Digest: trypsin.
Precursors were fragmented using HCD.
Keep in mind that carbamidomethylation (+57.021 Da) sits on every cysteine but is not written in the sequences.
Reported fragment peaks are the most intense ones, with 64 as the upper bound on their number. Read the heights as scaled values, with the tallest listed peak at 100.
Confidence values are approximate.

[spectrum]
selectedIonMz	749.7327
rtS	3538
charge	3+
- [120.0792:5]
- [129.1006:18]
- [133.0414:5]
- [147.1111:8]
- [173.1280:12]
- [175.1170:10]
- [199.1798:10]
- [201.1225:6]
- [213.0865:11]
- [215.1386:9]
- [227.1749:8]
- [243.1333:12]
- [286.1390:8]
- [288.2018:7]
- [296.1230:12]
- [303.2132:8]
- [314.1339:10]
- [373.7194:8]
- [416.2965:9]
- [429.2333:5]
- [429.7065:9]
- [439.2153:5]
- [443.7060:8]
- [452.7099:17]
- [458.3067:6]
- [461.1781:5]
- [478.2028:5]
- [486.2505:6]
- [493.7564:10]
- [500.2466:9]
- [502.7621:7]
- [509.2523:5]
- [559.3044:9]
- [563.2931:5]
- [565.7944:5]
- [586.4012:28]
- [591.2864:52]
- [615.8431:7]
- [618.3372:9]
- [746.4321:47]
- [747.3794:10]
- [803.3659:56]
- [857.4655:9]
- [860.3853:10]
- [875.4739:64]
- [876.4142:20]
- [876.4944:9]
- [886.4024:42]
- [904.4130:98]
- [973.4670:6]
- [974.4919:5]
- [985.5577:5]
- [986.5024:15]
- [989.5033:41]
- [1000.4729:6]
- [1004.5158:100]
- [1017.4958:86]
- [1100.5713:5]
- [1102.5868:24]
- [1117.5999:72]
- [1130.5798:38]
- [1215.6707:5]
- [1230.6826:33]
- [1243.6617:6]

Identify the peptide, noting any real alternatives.
(carb)-DRYLPDTLLLEECGLLRK, probability 0.99

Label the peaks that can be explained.
129.1006 [y1-H2O], 133.0414 [Imm-C(cam)], 147.1111 [y1], 199.1798 [int. LL-CO], 213.0865 [int. PD], 215.1386 [int. TL], 227.1749 [int. LL], 243.1333 [int. LE], 296.1230 [int. PDT-H2O], 303.2132 [y2], 314.1339 [int. PDT], 373.7194 [y6++], 416.2965 [y3], 429.2333 [y7-H2O++], 443.7060 [b7-H2O++], 452.7099 [b7++], 461.1781 [b3-NH3], 478.2028 [b3], 493.7564 [y8-H2O++], 500.2466 [b8-H2O++], 502.7621 [y8++], 509.2523 [b8++], 559.3044 [y9++], 563.2931 [a4], 565.7944 [b9++], 586.4012 [y5], 591.2864 [b4], 615.8431 [y10++], 746.4321 [y6], 803.3659 [b6], 857.4655 [y7-H2O], 875.4739 [y7], 876.4142 [a7], 876.4944 [y15-H2O++], 886.4024 [b7-H2O], 904.4130 [b7], 986.5024 [y8-H2O], 989.5033 [a8], 1000.4729 [b8-NH3], 1004.5158 [y8], 1017.4958 [b8], 1100.5713 [y9-NH3], 1102.5868 [a9], 1117.5999 [y9], 1130.5798 [b9], 1215.6707 [a10], 1230.6826 [y10], 1243.6617 [b10]

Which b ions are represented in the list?
b3, b4, b6, b7, b8, b9 and b10.

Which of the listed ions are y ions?
y1, y2, y3, y5, y6, y7, y8, y9 and y10.